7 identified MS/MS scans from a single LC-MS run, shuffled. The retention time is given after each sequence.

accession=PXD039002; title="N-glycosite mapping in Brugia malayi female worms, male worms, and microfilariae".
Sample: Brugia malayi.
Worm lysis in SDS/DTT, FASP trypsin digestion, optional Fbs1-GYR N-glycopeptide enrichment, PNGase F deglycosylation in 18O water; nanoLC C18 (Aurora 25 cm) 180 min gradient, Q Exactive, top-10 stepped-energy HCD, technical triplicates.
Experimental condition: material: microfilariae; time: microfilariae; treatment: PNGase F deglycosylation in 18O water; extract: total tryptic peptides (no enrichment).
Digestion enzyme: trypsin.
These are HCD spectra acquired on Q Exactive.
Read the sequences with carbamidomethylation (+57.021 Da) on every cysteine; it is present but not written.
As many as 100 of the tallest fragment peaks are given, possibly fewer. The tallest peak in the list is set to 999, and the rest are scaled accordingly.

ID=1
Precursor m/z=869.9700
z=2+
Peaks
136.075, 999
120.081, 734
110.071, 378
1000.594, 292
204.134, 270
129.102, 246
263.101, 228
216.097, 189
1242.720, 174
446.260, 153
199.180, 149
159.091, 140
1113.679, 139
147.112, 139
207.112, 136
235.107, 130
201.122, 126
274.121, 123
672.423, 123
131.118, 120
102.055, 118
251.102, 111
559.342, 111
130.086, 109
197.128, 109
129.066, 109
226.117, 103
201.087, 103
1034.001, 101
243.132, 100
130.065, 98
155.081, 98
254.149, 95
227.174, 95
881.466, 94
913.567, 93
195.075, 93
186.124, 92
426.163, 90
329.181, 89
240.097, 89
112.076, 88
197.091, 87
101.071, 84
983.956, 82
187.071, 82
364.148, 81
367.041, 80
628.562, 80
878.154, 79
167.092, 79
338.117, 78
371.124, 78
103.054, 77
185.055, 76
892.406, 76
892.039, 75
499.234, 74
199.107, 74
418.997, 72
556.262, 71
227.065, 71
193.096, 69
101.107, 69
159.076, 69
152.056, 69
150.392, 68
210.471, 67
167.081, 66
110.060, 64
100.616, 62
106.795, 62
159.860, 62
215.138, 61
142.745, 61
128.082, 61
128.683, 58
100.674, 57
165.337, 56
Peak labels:
ion	m/z
Q immonium	101.071
K immonium	101.107
E immonium	102.055
F immonium	120.081
y1-H2O	129.102
y1-NH3	130.086
Y immonium	136.075
y1	147.112
y2-H2O	186.124
y2	204.134
a2	235.107
b2	263.101
internal-ISQ	329.181
internal-YAE	364.148
b3	426.163
y4	446.260
y5	559.342
y6	672.423
y8	913.567
y9	1000.594
y10	1113.679
y11	1242.720
Possible identities:
* FDYAEISQLLLEIGK (99%)
Elution time: 153.6 minutes

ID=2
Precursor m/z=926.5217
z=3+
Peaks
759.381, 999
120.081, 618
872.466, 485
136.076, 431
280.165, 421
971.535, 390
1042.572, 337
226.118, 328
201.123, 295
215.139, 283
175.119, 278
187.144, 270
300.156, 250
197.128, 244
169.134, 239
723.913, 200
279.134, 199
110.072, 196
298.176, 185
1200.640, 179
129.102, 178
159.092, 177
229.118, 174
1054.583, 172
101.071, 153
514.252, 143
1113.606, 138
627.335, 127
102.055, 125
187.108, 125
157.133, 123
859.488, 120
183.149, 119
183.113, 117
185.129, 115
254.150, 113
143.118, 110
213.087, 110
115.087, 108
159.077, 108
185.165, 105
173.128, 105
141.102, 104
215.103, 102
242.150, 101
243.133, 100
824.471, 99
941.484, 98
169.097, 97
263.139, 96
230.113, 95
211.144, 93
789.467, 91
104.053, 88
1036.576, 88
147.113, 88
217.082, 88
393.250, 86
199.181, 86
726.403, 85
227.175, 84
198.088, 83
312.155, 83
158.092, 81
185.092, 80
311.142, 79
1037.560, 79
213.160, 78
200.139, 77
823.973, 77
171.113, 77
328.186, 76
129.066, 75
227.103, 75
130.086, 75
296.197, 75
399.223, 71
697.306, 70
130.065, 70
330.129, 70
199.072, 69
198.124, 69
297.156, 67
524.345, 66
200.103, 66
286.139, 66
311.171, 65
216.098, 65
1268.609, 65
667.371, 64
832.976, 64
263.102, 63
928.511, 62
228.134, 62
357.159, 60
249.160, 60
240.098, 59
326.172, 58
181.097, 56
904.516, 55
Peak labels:
ion	m/z
Q immonium	101.071
E immonium	102.055
M immonium	104.053
a2	157.133
y1-NH3	158.092
y1	175.119
b2	185.129
internal-SAA	230.113
internal-AAV	242.150
internal-PVT-H2O	280.165
internal-ADV	286.139
internal-PVT	298.176
b3	300.156
internal-VDI	328.186
internal-DVD	330.129
internal-PQM	357.159
b4	399.223
b5	514.252
internal-PVTLL	524.345
b6	627.335
b7	726.403
y6	759.381
y7	872.466
y8	971.535
b10-H2O	1036.576
b10-NH3	1037.560
y9	1042.572
b10	1054.583
y10	1113.606
y11	1200.640
Possible identities:
* LADVDIVNTLPVTLLSAAVLPQMVER (99%)
Elution time: 161.0 minutes

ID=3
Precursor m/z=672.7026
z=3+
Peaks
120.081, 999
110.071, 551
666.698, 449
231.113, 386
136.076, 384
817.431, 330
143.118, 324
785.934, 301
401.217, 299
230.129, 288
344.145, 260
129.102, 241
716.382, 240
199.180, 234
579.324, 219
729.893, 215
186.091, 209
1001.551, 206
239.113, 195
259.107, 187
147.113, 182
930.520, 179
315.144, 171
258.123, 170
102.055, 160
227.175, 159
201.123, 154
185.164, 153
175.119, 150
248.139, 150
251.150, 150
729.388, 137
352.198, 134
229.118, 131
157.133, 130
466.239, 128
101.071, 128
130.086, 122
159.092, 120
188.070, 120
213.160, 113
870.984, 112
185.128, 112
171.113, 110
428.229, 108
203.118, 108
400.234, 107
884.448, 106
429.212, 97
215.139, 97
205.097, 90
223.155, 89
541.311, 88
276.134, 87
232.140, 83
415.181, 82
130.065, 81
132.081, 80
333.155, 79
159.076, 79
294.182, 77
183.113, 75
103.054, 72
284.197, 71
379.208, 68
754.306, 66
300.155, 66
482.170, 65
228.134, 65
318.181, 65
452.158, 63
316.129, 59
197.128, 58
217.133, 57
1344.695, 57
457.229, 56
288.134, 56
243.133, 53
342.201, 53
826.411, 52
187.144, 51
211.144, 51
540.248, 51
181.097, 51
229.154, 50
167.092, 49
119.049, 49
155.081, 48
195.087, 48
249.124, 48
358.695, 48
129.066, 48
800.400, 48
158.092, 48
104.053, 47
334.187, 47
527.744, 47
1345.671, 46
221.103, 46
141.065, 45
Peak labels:
ion	m/z
a1	101.071
H immonium	110.071
F immonium	120.081
internal-GI-CO	143.118
internal-IA-CO	157.133
y1-NH3	158.092
internal-GI	171.113
y1	175.119
internal-LS-H2O	183.113
internal-IA	185.128
internal-IT-CO	187.144
internal-IT-H2O	197.128
internal-IL-CO	199.180
internal-LS	201.123
internal-FG	205.097
internal-IT	215.139
internal-TH-H2O	221.103
internal-HL-CO	223.155
internal-IL	227.175
internal-LD	229.118
y2	232.140
internal-TH	239.113
a2	248.139
internal-HL	251.150
b2-H2O	258.123
b2-NH3	259.107
b2	276.134
internal-GIL	284.197
internal-DIA	300.155
b3-H2O	315.144
b3-NH3	316.129
internal-FGI	318.181
b3	333.155
internal-ITH-H2O	334.187
internal-LLD	342.201
internal-LDD	344.145
internal-ITH	352.198
y6++	358.695
y3	379.208
internal-DDIA	415.181
b4-H2O	428.229
b4-NH3	429.212
internal-LLDD	457.229
y4	466.239
b5-H2O	541.311
y5	579.324
prec-H2O+++	666.698
y6	716.382
y13++	729.388
y13++ M+1	729.893
y14++	785.934
y7-NH3	800.400
y7	817.431
y16++	870.984
b8-H2O	884.448
y8	930.520
y9	1001.551
y12	1344.695
Possible identities:
* QFGILLDDIAITHLSFGR (99%)
Elution time: 154.2 minutes

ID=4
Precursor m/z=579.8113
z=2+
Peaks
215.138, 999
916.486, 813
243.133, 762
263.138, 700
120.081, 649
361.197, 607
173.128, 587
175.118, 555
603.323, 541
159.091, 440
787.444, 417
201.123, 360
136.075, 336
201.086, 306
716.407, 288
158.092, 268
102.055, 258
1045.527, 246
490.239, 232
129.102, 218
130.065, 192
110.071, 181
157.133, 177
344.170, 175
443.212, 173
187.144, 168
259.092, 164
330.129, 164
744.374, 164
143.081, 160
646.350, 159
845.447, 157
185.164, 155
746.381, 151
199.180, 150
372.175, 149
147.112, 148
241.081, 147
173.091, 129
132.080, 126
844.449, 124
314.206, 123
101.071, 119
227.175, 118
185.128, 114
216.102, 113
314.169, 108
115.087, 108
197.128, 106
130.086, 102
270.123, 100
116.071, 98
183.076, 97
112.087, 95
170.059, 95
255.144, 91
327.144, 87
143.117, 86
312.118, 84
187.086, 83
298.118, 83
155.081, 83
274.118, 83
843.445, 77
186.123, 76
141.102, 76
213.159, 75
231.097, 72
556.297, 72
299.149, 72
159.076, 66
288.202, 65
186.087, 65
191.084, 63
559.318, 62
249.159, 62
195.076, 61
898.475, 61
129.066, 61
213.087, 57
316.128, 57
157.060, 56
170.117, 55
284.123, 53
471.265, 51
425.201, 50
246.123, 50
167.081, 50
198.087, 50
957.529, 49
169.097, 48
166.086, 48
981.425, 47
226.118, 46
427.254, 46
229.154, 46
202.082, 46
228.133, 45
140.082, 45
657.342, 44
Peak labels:
ion	m/z
E immonium	102.055
R-NH3 immonium	112.087
y1-NH3	158.092
W immonium	159.091
y1	175.118
a2	215.138
b2	243.133
internal-EEA-H2O	312.118
internal-EAI	314.169
internal-EEA	330.129
y2-NH3	344.170
y2	361.197
b3	372.175
b4-H2O	425.201
internal-EAII	427.254
b4	443.212
y3	490.239
b5	556.297
y4	603.323
y5	716.407
y6	787.444
y7-H2O	898.475
y7	916.486
y8	1045.527
Possible identities:
* IEEAIIEWR (99%)
Elution time: 74.4 minutes

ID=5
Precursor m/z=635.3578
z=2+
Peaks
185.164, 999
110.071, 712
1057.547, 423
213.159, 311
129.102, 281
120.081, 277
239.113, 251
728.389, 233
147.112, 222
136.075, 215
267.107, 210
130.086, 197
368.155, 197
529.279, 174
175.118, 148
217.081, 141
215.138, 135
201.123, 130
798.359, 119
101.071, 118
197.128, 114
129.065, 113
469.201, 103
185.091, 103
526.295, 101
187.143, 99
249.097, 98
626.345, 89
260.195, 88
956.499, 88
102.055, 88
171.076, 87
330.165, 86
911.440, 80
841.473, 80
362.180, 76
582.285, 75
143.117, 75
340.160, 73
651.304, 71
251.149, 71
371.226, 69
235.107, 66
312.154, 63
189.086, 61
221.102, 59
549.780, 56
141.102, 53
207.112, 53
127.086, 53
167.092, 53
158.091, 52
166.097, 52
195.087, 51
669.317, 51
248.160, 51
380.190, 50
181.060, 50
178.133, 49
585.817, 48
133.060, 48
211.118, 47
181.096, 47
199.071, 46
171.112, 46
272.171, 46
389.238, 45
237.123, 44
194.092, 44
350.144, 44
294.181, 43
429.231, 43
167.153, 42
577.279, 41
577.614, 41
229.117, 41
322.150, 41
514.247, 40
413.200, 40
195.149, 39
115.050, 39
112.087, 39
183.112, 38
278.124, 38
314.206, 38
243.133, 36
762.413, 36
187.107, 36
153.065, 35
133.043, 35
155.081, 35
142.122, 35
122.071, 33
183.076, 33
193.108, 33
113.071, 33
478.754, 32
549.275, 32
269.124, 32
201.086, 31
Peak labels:
ion	m/z
E immonium	102.055
H immonium	110.071
y1-H2O	129.102
y1-NH3	130.086
y1	147.112
a2	185.164
internal-IT-CO	187.143
internal-TD-CO	189.086
b2-H2O	195.149
internal-IT-H2O	197.128
internal-TD-H2O	199.071
internal-DI-CO	201.123
internal-TH-CO	211.118
b2	213.159
internal-IT	215.138
internal-TD	217.081
internal-TH-H2O	221.102
internal-DI	229.117
internal-TH	239.113
internal-EI	243.133
internal-HE-H2O	249.097
y2	260.195
internal-HE	267.107
internal-ITD-H2O	312.154
b3	314.206
internal-TTH-H2O	322.150
internal-ITD	330.165
internal-TTH	340.160
internal-THE-H2O	350.144
internal-HEI-H2O	362.180
internal-THE	368.155
y3-H2O	371.226
internal-HEI	380.190
y3	389.238
b4	429.231
internal-TTHE	469.201
y8++	478.754
y4	526.295
y9++	529.279
y10++	585.817
prec-H2O++	626.345
y6	728.389
y7	841.473
y8	956.499
y9	1057.547
Possible identities:
* VITDITTHEIK (99%)
Elution time: 47.0 minutes

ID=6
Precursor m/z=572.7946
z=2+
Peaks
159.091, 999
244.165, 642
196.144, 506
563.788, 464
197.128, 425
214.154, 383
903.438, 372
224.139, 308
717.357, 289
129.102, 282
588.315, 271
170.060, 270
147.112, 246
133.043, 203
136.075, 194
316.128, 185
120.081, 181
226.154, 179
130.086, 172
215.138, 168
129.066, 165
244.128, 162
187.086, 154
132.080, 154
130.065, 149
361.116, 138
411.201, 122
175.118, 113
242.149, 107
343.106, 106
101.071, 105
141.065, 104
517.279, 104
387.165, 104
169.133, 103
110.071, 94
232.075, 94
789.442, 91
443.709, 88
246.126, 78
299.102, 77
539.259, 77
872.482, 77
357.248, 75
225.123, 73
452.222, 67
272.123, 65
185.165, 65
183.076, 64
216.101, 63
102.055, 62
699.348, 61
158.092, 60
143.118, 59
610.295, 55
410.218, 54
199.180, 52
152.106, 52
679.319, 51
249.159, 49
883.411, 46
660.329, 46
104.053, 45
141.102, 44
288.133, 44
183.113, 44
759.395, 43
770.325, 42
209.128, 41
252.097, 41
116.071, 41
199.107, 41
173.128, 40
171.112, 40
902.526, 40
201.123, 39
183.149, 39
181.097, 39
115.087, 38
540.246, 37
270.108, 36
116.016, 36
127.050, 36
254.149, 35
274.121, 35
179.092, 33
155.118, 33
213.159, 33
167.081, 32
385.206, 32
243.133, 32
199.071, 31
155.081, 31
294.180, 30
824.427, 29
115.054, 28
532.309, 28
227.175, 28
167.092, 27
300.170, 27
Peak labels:
ion	m/z
a1	101.071
E immonium	102.055
y1-H2O	129.102
y1-NH3	130.086
C(cam) immonium	133.043
y1	147.112
W immonium	159.091
a2	214.154
b2-H2O	224.139
b2-NH3	225.123
y2-H2O	226.154
internal-AC	232.075
b2	242.149
y2	244.165
internal-CL-CO	246.126
internal-CL	274.121
internal-WE-CO	288.133
internal-LW	300.170
internal-WE	316.128
internal-EAC-H2O	343.106
y3	357.248
internal-EAC	361.116
internal-WEA	387.165
b3-H2O	410.218
b3-NH3	411.201
y7-NH3++	443.709
y7++	452.222
y4	517.279
b4-H2O	539.259
b4-NH3	540.246
prec-H2O++	563.788
y5	588.315
b5-H2O	610.295
y6-H2O	699.348
y6	717.357
b6-H2O	770.325
b7-H2O	883.411
y7	903.438
Possible identities:
* QLWEACLPK (99%)
Elution time: 67.5 minutes

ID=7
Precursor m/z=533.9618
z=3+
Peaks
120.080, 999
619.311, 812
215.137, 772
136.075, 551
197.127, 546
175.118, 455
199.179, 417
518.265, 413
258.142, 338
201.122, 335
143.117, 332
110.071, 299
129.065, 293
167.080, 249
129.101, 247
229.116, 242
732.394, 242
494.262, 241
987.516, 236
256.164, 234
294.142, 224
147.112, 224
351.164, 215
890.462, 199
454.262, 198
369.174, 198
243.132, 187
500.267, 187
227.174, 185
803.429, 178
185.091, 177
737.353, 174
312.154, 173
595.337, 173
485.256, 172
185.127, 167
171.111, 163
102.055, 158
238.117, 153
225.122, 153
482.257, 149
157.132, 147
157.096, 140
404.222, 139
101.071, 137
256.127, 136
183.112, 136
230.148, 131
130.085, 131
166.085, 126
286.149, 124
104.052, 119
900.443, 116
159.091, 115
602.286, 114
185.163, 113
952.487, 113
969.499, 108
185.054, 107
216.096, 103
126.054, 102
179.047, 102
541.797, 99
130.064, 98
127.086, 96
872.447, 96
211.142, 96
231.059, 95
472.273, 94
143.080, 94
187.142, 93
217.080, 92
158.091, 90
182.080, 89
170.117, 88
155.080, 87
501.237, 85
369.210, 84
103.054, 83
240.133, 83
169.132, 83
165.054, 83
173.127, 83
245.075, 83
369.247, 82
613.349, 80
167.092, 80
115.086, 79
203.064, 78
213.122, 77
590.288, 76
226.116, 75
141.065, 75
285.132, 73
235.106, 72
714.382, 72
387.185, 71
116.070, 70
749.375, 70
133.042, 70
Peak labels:
ion	m/z
Q immonium	101.071
a1	102.055
y1-NH3	158.091
y1	175.118
a2	215.137
b2-H2O	225.122
internal-PSA-H2O	238.117
internal-ISG-H2O	240.133
b2	243.132
internal-PSA	256.127
internal-ISG	258.142
y2-NH3	286.149
b3-H2O	312.154
b4-H2O	369.174
internal-LPSA	369.210
b4	387.185
y3	404.222
a5	472.273
b5-H2O	482.257
y9-H2O++	485.256
y9++	494.262
b5	500.267
y4-NH3	501.237
y4	518.265
y10-H2O++	541.797
b6-H2O	595.337
y5-NH3	602.286
b6	613.349
y5	619.311
y6-H2O	714.382
y6	732.394
y7	803.429
y8-H2O	872.447
y8	890.462
y9-H2O	969.499
y9	987.516
Possible identities:
* EISGILPSALTNTQR (99%)
Elution time: 79.4 minutes